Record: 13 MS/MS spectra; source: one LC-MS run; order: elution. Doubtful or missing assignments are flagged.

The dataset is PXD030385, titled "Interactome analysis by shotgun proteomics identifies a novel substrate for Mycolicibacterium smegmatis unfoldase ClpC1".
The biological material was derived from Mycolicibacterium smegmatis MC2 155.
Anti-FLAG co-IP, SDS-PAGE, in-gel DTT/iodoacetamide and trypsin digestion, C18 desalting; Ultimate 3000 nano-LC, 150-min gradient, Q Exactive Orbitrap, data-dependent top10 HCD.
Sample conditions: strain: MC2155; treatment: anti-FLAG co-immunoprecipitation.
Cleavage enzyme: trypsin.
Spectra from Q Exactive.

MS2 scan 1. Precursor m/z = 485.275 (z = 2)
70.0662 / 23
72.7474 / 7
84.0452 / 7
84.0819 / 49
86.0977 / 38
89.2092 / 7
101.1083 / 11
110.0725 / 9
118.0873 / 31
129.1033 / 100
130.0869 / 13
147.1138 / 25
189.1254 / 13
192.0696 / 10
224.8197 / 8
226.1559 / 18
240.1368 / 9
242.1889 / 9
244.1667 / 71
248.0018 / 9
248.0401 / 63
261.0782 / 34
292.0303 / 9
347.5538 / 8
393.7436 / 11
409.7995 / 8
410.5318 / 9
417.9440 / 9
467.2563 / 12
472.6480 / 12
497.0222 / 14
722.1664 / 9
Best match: KIDFGYPK at M+2
ID confidence: toss-up, 55%
Marked peaks: 70.0662 Imm-P; 84.0819 Imm-K-NH3; 86.0977 Imm-L/I; 101.1083 a_1; 129.1033 y_1-H2O; 130.0869 y_1-NH3; 147.1138 y_1; 226.1559 y_2-H2O; 242.1889 b_2; 244.1667 y_2

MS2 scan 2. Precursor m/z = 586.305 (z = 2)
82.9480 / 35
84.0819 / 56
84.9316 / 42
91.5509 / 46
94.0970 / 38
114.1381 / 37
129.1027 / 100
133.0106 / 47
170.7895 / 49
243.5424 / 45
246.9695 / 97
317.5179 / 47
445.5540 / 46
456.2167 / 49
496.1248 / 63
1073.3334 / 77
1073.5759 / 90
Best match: KLADADAMHAK at M+1
ID confidence: toss-up, 45%
Marked peaks: 84.0819 Imm-K-NH3; 129.1027 y_1-H2O

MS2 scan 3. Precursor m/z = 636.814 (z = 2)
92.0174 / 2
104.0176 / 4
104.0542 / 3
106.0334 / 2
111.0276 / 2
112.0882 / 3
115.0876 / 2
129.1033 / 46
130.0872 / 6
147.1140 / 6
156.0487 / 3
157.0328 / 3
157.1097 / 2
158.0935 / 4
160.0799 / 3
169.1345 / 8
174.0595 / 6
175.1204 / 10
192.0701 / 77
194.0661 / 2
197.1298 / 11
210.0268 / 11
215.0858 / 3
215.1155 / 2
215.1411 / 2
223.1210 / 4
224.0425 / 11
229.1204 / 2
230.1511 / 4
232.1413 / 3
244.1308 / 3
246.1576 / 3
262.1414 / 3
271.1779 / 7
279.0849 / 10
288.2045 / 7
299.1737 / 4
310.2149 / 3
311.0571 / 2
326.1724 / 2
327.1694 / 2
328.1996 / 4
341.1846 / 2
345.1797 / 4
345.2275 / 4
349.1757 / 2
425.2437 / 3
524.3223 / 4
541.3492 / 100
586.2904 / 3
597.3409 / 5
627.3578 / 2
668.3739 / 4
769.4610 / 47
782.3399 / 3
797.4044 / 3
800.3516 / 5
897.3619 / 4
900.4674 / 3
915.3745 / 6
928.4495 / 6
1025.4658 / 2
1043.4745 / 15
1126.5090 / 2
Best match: TKDMALELSDK and a sodium ion in place of a proton (+21.982 Da), position not fixed by the fragments
ID confidence: toss-up, 40%
Marked peaks: 104.0542 Imm-M; 129.1033 y_1-H2O; 130.0872 y_1-NH3; 147.1140 y_1; 230.1511 b_2; 244.1308 y_2-H2O; 262.1414 y_2; 327.1694 b_3-H2O; 345.1797 b_3; 349.1757 y_3; 586.2904 y_10^2+; 797.4044 y_7; 928.4495 y_8; 1025.4658 y_9-H2O; 1043.4745 y_9; 1126.5090 b_10

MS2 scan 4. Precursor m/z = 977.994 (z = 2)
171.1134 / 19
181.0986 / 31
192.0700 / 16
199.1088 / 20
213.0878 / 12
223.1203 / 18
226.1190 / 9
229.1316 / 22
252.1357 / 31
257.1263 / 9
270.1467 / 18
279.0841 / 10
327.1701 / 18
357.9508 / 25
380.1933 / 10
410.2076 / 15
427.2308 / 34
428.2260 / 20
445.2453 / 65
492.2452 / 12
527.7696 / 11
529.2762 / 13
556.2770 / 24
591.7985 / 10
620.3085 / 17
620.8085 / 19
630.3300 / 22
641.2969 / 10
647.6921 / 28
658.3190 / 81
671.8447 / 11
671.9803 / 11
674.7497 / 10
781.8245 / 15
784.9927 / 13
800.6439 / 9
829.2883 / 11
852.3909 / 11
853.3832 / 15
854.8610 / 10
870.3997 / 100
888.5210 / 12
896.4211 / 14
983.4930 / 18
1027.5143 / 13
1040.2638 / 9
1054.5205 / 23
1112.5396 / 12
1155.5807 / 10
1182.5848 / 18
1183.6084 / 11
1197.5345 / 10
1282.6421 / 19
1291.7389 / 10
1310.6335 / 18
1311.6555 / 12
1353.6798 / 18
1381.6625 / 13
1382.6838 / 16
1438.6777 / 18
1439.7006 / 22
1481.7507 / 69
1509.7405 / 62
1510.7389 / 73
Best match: RAETAEPDLAGAGAAGAPTAGT
ID confidence: very likely, 90%
Marked peaks: 226.1190 int GAP; 252.1357 int APT-H2O; 257.1263 int AGAG; 270.1467 int APT; 327.1701 int GAPT; 529.2762 b_5; 556.2770 b_11^2+; 591.7985 b_12^2+; 620.3085 b_13^2+; 620.8085 b_13^2+ isotope; 641.2969 b_6-NH3; 658.3190 b_6; 852.3909 b_8-H2O; 853.3832 b_8-NH3; 870.3997 b_8; 983.4930 b_9; 1054.5205 b_10; 1182.5848 b_12; 1282.6421 a_14; 1310.6335 b_14; 1353.6798 a_15; 1381.6625 b_15; 1481.7507 a_17; 1509.7405 b_17; 1510.7389 b_17 isotope

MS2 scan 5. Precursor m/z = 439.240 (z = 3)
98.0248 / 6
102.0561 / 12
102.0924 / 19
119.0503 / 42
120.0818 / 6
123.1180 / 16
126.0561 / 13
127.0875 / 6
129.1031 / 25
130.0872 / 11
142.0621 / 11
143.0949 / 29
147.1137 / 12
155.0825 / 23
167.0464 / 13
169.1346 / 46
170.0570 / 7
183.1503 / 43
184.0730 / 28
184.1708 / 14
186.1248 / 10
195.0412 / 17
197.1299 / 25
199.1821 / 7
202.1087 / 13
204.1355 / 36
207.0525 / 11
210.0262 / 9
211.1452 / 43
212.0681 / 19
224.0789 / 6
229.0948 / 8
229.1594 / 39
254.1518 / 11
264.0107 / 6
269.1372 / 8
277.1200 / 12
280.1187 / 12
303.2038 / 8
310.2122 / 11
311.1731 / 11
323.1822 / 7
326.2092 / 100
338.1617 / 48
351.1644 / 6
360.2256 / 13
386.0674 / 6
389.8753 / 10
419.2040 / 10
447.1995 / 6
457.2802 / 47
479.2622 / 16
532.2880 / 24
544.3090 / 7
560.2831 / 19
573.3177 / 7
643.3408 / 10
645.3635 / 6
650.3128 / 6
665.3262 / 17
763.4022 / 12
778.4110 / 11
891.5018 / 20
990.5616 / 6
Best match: NNPVLIGEPGVGK + a sodium ion in place of a proton (+21.982 Da) (site open)
ID confidence: very likely, 90%
Marked peaks: 129.1031 y_1-H2O; 130.0872 y_1-NH3; 147.1137 y_1; 186.1248 y_2-H2O; 204.1355 y_2; 212.0681 b_2-NH3; 229.0948 b_2; 303.2038 y_3; 360.2256 y_4; 457.2802 y_5; 544.3090 y_11^2+; 665.3262 y_7; 778.4110 y_8; 891.5018 y_9; 990.5616 y_10

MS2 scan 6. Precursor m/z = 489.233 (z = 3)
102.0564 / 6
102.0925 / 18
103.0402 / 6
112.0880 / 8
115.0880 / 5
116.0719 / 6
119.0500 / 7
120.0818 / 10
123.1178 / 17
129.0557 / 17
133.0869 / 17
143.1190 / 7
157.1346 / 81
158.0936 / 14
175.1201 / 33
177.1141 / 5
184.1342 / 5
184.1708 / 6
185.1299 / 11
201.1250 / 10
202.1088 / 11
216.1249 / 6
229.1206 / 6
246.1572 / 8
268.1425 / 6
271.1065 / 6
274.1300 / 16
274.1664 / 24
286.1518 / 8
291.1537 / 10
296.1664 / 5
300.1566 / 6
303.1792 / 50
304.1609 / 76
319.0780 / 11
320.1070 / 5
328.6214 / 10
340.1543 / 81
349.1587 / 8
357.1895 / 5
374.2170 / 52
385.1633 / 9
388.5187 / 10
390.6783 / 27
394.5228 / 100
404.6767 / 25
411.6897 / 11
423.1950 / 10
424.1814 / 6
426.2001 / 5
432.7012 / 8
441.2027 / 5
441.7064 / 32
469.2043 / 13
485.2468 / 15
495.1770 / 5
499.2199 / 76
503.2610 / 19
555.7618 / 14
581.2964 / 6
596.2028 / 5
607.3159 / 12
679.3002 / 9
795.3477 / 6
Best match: no confident match

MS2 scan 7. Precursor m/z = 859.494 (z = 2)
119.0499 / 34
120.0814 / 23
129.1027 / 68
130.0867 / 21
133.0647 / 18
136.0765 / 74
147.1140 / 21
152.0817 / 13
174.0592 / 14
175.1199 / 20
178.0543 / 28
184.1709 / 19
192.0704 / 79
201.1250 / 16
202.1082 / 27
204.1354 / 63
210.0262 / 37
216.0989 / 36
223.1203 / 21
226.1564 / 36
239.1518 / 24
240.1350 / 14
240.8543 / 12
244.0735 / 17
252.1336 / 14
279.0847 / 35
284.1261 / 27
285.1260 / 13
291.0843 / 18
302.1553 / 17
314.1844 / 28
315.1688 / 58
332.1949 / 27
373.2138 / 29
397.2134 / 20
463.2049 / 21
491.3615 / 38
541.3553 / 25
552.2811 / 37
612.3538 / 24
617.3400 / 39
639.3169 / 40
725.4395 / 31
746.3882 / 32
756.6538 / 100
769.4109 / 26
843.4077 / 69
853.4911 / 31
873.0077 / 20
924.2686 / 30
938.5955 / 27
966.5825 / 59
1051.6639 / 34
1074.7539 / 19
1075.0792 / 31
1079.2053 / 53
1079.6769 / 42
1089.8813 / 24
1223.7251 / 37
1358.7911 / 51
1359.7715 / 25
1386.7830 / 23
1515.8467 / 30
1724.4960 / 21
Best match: VRQ[+0.9840]QVIQLLSGYQGK
ID confidence: toss-up, 50%
Other candidates: VRQQ[+0.9840]VIQLLSGYQGK (toss-up, 45%)
The fragments leave the site open.
Marked peaks (top candidate): 129.1027 y_1-H2O; 130.0867 y_1-NH3; 136.0765 Imm-Y; 147.1140 y_1; 204.1354 y_2; 239.1518 b_2-NH3; 314.1844 y_3-H2O; 315.1688 y_3-NH3; 332.1949 y_3; 552.2811 y_5; 612.3538 b_5; 639.3169 y_6; 725.4395 b_6; 853.4911 b_7; 966.5825 b_8; 1079.6769 b_9; 1223.7251 b_11; 1358.7911 a_12; 1386.7830 b_12

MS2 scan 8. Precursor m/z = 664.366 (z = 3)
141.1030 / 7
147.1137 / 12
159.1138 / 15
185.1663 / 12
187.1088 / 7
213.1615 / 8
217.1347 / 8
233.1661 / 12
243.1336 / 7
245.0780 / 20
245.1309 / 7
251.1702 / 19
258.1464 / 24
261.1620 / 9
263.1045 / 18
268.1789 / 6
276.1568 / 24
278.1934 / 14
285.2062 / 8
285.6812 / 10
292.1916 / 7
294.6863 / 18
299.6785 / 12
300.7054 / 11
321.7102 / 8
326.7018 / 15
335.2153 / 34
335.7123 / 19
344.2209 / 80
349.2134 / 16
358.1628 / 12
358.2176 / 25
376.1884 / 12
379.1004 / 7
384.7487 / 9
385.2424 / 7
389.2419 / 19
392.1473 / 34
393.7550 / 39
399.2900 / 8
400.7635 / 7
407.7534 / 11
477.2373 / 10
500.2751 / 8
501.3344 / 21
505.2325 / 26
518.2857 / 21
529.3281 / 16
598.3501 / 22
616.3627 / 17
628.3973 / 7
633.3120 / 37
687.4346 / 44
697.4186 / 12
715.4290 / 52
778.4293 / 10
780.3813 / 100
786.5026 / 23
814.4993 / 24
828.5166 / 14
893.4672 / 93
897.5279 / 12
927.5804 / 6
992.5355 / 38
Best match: none found

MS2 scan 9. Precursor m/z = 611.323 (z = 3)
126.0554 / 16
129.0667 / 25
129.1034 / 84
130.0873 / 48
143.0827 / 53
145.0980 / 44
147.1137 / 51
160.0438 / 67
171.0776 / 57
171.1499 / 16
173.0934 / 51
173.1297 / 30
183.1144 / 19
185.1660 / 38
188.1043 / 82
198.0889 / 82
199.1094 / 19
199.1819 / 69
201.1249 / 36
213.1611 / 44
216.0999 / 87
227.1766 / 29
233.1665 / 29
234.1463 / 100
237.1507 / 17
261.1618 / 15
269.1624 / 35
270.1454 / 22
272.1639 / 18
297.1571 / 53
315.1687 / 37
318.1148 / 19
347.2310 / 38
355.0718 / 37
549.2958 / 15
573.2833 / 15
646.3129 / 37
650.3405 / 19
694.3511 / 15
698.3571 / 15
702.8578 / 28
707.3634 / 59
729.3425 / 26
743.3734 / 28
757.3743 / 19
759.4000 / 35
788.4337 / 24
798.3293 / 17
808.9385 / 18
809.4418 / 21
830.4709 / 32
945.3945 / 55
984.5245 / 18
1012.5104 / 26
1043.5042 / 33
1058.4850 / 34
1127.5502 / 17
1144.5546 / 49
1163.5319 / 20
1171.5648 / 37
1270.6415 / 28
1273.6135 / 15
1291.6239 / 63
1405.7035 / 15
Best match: unknown

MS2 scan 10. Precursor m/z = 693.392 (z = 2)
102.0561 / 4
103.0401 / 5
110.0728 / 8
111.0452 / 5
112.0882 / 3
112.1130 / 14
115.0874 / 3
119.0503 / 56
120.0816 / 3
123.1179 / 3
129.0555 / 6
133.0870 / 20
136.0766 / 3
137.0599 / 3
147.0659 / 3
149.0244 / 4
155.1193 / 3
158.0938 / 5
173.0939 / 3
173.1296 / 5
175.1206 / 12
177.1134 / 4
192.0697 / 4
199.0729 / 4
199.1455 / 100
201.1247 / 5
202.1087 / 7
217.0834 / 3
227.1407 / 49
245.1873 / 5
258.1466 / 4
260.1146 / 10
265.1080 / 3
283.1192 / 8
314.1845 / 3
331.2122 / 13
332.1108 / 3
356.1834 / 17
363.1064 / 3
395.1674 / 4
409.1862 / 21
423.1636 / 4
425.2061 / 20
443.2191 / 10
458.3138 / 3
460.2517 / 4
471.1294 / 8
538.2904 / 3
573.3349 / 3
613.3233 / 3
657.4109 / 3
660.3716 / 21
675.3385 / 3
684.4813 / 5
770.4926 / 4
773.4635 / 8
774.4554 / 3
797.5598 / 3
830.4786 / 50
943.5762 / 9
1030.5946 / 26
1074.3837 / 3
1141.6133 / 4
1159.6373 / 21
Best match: [+26.0157]-SLESLGISLEGVR
ID confidence: likely, 75%
Marked peaks: 102.0561 Imm-E; 112.0882 Imm-R-NH3; 158.0938 y_1-NH3; 173.1296 int SL-CO; 175.1206 y_1; 199.0729 int ES-H2O; 199.1455 a_2; 201.1247 int SL; 217.0834 int ES; 227.1407 b_2; 258.1466 int SLG; 314.1845 y_3-NH3; 331.2122 y_3; 356.1834 b_3; 425.2061 b_4-H2O; 443.2191 b_4; 460.2517 y_4; 538.2904 b_5-H2O; 573.3349 y_5; 613.3233 b_6; 660.3716 y_6; 773.4635 y_7; 830.4786 y_8; 1030.5946 y_10; 1159.6373 y_11

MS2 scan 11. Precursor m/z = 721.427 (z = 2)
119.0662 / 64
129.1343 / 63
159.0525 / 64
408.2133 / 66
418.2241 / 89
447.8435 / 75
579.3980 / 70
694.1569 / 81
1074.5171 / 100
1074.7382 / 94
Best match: not identified

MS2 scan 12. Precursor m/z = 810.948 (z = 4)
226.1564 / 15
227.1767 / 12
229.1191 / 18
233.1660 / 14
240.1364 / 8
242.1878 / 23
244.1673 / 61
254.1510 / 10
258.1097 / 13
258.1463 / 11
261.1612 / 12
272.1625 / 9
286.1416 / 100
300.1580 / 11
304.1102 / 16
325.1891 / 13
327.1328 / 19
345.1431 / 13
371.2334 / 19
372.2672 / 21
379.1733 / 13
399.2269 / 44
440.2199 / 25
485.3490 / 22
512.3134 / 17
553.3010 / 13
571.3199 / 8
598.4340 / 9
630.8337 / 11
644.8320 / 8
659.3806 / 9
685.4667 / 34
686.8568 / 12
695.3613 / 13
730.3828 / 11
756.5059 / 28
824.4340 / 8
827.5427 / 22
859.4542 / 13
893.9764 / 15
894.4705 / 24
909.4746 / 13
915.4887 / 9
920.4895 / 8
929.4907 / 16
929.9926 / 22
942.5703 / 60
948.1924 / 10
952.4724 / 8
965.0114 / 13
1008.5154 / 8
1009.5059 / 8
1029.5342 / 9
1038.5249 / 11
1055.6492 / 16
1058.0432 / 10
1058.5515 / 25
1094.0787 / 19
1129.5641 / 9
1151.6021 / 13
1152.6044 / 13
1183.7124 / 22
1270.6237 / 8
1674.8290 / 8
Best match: GDIILFIDELHTLVGAGAAEGAIDAASILKPK plus a sodium ion in place of a proton (+21.982 Da), site not determined
ID confidence: very likely, 90%
Marked peaks: 226.1564 y_2-H2O; 227.1767 int II; 229.1191 int DI; 233.1660 int LF-CO; 242.1878 int LK; 244.1673 y_2; 254.1510 int ASI-H2O; 258.1097 int AEG; 258.1463 a_3; 261.1612 int LF; 272.1625 int ASI; 286.1416 b_3; 300.1580 int AID; 345.1431 int DAAS; 371.2334 a_4; 372.2672 y_3; 399.2269 b_4; 485.3490 y_4; 512.3134 b_5; 598.4340 y_5; 644.8320 b_11^2+; 659.3806 b_6; 685.4667 y_6; 695.3613 b_12^2+; 756.5059 y_7; 827.5427 y_8; 893.9764 b_17^2+; 894.4705 b_17^2+ isotope; 909.4746 b_8; 920.4895 b_18-H2O^2+; 929.4907 b_18^2+; 929.9926 b_18^2+ isotope; 942.5703 y_9; 948.1924 y_28^3+; 965.0114 b_19^2+; 1029.5342 b_20^2+; 1038.5249 b_9; 1055.6492 y_10; 1058.0432 b_21^2+; 1151.6021 b_10; 1152.6044 b_10 isotope; 1183.7124 y_12

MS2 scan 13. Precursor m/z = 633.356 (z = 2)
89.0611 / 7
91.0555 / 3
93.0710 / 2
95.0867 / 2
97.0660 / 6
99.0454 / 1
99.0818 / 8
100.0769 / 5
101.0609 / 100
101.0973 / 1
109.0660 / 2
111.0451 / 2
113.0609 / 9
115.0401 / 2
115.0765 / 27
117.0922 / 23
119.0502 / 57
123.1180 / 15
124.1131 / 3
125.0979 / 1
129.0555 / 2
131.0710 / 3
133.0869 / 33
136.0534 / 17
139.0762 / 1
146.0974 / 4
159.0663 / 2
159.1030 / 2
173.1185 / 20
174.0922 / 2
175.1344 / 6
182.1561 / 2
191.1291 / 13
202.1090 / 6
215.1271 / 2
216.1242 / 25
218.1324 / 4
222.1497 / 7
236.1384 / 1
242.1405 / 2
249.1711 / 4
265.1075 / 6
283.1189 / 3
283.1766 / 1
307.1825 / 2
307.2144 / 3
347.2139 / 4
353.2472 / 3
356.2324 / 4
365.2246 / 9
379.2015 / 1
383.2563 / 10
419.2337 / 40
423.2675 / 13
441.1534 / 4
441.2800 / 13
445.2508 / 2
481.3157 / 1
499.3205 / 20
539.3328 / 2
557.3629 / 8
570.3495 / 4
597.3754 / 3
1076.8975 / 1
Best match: no peptide assigned